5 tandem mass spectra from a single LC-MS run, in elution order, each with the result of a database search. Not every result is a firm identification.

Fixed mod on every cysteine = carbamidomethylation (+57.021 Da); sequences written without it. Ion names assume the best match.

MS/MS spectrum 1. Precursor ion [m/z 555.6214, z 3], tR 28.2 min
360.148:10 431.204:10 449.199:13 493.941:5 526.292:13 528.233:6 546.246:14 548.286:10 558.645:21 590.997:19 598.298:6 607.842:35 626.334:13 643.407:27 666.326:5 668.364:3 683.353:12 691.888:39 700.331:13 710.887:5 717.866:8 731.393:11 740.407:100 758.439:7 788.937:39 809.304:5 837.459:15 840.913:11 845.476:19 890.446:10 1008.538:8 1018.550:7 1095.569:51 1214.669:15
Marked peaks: 548.29 is y10 2+, 626.33 is y12 2+, 643.41 is y6, 683.35 is y13 2+, 758.44 is y7, 845.48 is y8, 1008.54 is y9, 1095.57 is y10
Suggested sequence: GELNGVSYSDPATVKK (probable)

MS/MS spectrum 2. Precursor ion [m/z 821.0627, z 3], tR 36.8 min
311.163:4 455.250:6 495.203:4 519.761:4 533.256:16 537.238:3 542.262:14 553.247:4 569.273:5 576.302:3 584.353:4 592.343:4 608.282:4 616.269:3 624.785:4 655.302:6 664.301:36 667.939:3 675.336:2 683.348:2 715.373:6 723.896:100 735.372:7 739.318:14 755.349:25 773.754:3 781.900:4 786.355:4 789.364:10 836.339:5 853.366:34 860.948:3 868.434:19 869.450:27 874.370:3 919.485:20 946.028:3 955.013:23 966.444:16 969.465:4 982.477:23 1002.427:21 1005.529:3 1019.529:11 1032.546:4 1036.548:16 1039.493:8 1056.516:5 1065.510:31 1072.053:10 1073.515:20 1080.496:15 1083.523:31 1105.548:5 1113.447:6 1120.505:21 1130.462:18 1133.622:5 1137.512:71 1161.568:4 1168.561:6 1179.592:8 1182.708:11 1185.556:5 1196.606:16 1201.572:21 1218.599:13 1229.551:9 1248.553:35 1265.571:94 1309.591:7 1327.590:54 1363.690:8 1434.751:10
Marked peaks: 533.26 is b10-H2O 2+, 542.26 is b10 2+, 553.25 is y4, 569.27 is b5, 624.79 is y10-NH3 2+, 739.32 is y5, 755.35 is b7, 836.34 is y6-NH3, 853.37 is y6, 868.43 is b8, 966.44 is y7, 982.48 is b9, 1065.51 is b10-H2O, 1080.50 is y8, 1083.52 is b10, 1120.51 is y9-NH3, 1137.51 is y9, 1179.59 is b11-NH3, 1196.61 is b11, 1248.55 is y10-NH3, 1265.57 is y10, 1363.69 is b13-H2O
Suggested sequence: FLGHNGEINTIQGNLNWM[Dioxidation]QSR (likely) / FLGHNGEINTIQGNLNW[Dioxidation]MQSR (unlikely)
Positional isomers that this scan does not fully resolve.

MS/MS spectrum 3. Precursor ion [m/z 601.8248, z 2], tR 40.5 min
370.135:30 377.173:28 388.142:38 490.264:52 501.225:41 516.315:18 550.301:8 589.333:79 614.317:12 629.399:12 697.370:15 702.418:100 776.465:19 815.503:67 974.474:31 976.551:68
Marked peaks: 370.14 is b4-H2O, 490.26 is y4, 589.33 is y5, 614.32 is b6, 702.42 is y6, 815.50 is y7
Suggested sequence: [Formyl]-SGSQLLVLSDR (possible) / SGS[Formyl]QLLVLSDR (unlikely) / S[Formyl]GSQLLVLSDR (unlikely)
Positional isomers that this scan does not fully resolve.

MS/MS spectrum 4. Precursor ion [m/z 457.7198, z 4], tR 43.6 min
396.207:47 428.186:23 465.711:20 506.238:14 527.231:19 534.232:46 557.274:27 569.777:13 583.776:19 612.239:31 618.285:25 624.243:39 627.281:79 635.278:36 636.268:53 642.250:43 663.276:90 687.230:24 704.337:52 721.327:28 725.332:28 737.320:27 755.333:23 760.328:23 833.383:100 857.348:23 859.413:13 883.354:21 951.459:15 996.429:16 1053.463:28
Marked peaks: 527.23 is b9 2+, 534.23 is internal DRDF, 557.27 is b5, 583.78 is b10 2+, 618.29 is b11-H2O 2+, 627.28 is b11 2+, 704.34 is b6, 857.35 is b7, 1053.46 is b9
Suggested sequence: GIDRDFEPVLSMTPLN and an aluminium ion in place of three protons (+23.958 Da), position not fixed by the fragments (possible)

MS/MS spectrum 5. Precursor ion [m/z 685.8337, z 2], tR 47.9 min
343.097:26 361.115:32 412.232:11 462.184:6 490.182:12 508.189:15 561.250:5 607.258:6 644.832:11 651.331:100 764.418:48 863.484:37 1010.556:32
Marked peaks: 490.18 is b4-H2O, 508.19 is b4, 607.26 is b5, 651.33 is y5, 764.42 is y6, 863.48 is y7, 1010.56 is y8
Suggested sequence: [Formyl]-QGM[Oxidation]FVIPFMTR (possible)

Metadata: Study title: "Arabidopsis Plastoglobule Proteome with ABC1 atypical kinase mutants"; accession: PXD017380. The sample under study is from Arabidopsis thaliana. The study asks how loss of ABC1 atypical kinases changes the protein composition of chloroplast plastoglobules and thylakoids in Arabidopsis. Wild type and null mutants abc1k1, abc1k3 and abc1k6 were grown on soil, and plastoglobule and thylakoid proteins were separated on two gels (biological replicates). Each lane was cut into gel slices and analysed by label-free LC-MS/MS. The sample: strain: Col-0; time: 2.5 weeks growth; medium: soil, 16 hour photoperiod. The proteins were cleaved with trypsin. Which instrument? Q Exactive.